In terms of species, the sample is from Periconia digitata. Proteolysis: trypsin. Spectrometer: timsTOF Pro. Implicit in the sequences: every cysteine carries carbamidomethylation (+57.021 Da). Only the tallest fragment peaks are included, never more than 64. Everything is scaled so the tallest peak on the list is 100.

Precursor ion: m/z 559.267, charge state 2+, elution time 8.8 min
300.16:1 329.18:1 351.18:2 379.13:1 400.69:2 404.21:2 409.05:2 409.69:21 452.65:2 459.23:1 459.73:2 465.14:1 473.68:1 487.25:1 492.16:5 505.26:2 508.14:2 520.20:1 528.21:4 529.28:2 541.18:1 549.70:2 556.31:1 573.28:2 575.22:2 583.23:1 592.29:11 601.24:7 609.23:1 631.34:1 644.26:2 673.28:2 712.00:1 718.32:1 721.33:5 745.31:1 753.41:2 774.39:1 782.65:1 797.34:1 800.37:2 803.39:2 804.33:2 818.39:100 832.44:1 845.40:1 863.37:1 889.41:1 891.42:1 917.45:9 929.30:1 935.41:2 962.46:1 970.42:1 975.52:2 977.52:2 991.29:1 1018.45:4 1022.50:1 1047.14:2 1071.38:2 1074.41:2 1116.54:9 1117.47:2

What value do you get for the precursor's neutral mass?
1116.519 Da. Working: subtract the proton mass 1.00728 from the m/z, then multiply by 2.

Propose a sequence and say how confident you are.
* EAVPESTGEAK, confident, 99%

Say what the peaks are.
y4 = 404.21; y5 = 505.26; y6 = 592.29; y7 = 721.33; y8 = 818.39; y8^2 = 409.69; y9 = 917.45; y9^2 = 459.23; b3 = 300.16; y3-H2O = 329.18; y5-H2O = 487.25; y8-H2O = 800.37; y8-H2O^2 = 400.69; int. PESTGE = 601.24

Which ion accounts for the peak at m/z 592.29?
The peak at m/z 592.29 is assigned to y6, which represents the last 6 residues (STGEAK), charge 1+.

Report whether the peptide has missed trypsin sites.
No missed cleavages.

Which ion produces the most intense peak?
Peak m/z 818.39 -> y8: the last 8 residues (PESTGEAK), charge 1+.

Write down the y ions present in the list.
y4, y5, y6, y7, y8 and y9.